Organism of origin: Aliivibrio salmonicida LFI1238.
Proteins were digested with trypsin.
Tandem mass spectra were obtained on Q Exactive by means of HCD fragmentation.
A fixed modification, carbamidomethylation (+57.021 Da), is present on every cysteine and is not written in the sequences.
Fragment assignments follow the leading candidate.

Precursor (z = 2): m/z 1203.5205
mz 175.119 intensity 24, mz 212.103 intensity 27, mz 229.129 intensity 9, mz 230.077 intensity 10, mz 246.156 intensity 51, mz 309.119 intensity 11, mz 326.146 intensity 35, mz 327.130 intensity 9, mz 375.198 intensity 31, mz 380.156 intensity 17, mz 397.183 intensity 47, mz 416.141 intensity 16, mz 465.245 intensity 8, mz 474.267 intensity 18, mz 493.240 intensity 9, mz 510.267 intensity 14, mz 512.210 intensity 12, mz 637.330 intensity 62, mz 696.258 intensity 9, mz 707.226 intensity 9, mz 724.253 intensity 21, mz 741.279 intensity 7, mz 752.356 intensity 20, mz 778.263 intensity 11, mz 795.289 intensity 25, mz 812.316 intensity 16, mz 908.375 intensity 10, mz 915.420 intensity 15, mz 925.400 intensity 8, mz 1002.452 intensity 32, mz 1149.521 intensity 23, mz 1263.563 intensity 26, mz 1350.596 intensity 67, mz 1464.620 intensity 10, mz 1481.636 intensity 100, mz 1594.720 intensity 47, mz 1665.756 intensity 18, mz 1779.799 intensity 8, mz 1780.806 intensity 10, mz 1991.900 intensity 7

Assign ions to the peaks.
175.119 [y1] | 246.156 [y2] | 375.198 [y3] | 474.267 [y4] | 637.330 [y5] | 752.356 [y6] | 915.420 [y7] | 1002.452 [y8] | 1149.521 [y9] | 1263.563 [y10] | 1350.596 [y11] | 1481.636 [y12] | 1594.720 [y13] | 1665.756 [y14] | 1779.799 [y15] | 416.141 [b4] | 741.279 [b7] | 812.316 [b8] | 925.400 [b9] | 229.129 [y2-NH3] | 1464.620 [y12-NH3] | 724.253 [b7-NH3] | 795.289 [b8-NH3] | 908.375 [b9-NH3] | 212.103 [PN internal] | 230.077 [DN internal] | 326.146 [PNN internal] | 327.130 [NDP internal] | 397.183 [PNNA internal] | 510.267 [PNNAI internal] | 512.210 [NFSY internal] | 1780.806 [y15 M+1]

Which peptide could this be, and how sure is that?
{"ADNDPNNAIMSNFSYDYVEAR": "99%"}